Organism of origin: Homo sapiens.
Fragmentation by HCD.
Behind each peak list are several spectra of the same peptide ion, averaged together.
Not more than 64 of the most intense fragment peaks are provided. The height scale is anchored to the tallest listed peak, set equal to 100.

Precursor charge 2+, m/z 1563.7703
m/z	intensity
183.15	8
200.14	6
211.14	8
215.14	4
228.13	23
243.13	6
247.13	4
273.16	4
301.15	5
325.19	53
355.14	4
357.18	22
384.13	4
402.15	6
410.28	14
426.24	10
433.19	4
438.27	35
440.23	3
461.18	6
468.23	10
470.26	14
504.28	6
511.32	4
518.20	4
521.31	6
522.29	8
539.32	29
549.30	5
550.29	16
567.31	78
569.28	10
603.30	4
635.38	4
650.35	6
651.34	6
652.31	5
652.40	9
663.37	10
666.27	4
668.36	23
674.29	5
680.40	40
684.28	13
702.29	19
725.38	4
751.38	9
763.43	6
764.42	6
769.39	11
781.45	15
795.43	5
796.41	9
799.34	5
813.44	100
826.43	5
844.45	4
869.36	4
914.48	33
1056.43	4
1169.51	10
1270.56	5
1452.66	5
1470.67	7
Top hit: SGGVC[Carbamidomethyl]GPSPPC[Carbamidomethyl]ITTVSVNESLLTPLNLEID
ID confidence: highly likely
Modified residues: carbamidomethylation on C5 and carbamidomethylation on C11
Chemical formula: C133H220N34O48S2
Share of listed intensity explained: 66%
Cleavages seen: 13 of 29
Residues whose order the peaks leave open: S1-V4, P7-S8, P10-C11, T14-V15, S16-L22, P24-L25, N26-E28, I29-D30
Peaks accounted for:
- y2, 247.13
- y5, 603.30
- y7, 813.44
- y8, 914.48
- b4, 301.15
- b5, 461.18
- b6, 518.20
- b8, 702.29
- b9, 799.34
- b11, 1056.43
- b12, 1169.51
- b13, 1270.56
- b15, 1470.67
- y7-H2O, 795.43
- y7-NH3, 796.41
- b8-H2O, 684.28
- b15-H2O, 1452.66
- a4, 273.16
- a5, 433.19
- a8, 674.29
- internal PLN, 325.19
- internal PPC[Carbamidomethyl], 355.14
- internal NLE, 357.18
- internal C[Carbamidomethyl]GPS, 402.15
- internal TPLN, 426.24
- internal PLNL, 438.27
- internal PPC[Carbamidomethyl]I, 468.23
- internal LNLE, 470.26
- internal PLNLE, 567.31
- internal PPC[Carbamidomethyl]IT, 569.28
- internal PSPPC[Carbamidomethyl]I, 652.31
- internal PLNLEI, 680.40